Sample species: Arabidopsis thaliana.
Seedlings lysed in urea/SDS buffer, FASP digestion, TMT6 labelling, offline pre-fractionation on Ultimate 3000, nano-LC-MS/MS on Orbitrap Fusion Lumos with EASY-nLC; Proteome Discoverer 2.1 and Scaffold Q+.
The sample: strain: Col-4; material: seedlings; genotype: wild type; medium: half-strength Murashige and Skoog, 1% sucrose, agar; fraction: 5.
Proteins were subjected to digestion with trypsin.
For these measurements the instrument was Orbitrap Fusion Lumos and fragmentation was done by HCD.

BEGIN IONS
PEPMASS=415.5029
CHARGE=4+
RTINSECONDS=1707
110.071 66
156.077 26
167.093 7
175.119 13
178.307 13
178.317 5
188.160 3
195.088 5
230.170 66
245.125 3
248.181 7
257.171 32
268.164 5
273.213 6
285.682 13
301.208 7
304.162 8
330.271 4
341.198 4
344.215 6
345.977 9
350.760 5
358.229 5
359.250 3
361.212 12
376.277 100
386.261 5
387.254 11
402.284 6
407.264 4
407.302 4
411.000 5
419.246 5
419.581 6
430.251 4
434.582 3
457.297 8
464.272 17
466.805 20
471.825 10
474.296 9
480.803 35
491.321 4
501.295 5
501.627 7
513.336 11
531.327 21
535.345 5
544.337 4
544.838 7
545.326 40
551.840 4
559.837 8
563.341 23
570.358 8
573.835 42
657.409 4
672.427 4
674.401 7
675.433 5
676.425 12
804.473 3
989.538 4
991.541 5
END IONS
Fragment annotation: 110.071 is imm(H), 167.093 is int. GH-CO, 195.088 is int. GH, 230.170 is intact tag, 257.171 is y2(2+), 285.682 is y3(2+), 341.198 is y4-H2O(2+), 359.250 is y1-NH3, 361.212 is b1, 376.277 is y1, 411.000 is parent-H2O(4+), 474.296 is b2, 480.803 is b4(2+), 513.336 is y2, 545.326 is b5(2+), 570.358 is y3, 573.835 is b6(2+)
Ranking: {"(tmt)-MLK(tmt)EEGHK(tmt)": 0.99}
Modifications: a TMT 6/10/11-plex tag on the N-terminus, a TMT 6/10/11-plex tag on K3 and a TMT 6/10/11-plex tag on K8 | Theoretical neutral mass: 1657.9794 Da | Precursor error: +1.9 ppm | Bonds covered: 6 of 7 | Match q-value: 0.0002 | Measured neutral mass: 1657.982 Da